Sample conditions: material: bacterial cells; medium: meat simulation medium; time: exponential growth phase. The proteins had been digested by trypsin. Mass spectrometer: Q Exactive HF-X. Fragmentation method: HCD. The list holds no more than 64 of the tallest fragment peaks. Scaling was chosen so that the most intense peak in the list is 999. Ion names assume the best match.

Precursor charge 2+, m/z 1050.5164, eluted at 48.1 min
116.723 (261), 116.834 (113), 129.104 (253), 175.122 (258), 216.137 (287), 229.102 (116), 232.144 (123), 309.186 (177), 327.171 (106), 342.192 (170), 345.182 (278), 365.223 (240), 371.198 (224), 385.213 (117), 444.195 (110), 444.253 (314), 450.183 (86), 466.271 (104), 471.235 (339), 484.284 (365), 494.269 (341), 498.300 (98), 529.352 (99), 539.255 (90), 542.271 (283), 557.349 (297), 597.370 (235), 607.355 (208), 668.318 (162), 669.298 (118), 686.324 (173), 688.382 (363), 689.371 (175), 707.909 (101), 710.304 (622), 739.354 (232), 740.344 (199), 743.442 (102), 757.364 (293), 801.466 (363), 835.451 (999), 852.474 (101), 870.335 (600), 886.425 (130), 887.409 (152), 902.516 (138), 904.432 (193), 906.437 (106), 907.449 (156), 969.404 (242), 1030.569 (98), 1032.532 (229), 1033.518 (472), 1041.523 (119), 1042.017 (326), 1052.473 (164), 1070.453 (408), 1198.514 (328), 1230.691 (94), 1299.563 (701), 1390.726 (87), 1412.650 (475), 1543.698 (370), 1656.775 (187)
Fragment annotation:
175.122: y1
450.183: y3
710.304: y5
870.335: y6
969.404: y7
1070.453: y8
1198.514: y9
1299.563: y10
1412.650: y11
1543.698: y12
1656.775: y13
216.137: b2
345.182: b3
444.253: b4
688.382: b6
801.466: b7
902.516: b8
1030.569: b9
1230.691: b11
1390.726: b12
327.171: b3-H2O
Shortlist: {"SKEVLMLTQTVC[Carbamidomethyl]PYC[Carbamidomethyl]DR": "firm"}
Modified residues: carbamidomethylation on C12 and carbamidomethylation on C15; Measured neutral mass: 2099.018 Da